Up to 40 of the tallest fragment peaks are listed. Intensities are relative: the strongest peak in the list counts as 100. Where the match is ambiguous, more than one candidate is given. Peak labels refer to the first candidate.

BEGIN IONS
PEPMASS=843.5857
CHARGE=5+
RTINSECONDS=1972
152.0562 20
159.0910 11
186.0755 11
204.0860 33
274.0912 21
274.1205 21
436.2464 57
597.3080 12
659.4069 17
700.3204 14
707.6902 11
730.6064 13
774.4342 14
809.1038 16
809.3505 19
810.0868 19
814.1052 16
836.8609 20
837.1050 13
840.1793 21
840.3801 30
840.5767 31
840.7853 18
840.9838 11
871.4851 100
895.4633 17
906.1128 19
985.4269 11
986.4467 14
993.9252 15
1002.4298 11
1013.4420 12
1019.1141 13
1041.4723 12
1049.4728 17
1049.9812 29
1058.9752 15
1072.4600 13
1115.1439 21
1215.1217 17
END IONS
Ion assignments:
871.4851	y8
436.2464	y8++
840.5767	precursor-NH3^5 2nd isotope
840.3801	precursor-NH3^5 isotope
840.1793	precursor-NH3^5
274.1205	b2
1115.1439	b28+++
659.4069	y6
1058.9752	b18++
993.9252	b17-NH3++
774.4342	y7
1019.1141	b26+++
1072.4600	b27+++
159.0910	imm W
985.4269	b25+++
1002.4298	b17++
Candidate: IC[Carbamidomethyl]MDEDGNEKRPGDVWTLPDQC[Carbamidomethyl]HTVTC[Carbamidomethyl]QPDGQTLLK (prob. 0.90)
Mods: carbamidomethylation on C2, carbamidomethylation on C22 and carbamidomethylation on C27; Molecular formula: C175H277N51O62S4; Order taken from the database: I1-C2, M3-T17, P19-V25, G31-K36

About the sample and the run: Digested with trypsin. Note that fragmentation was by HCD.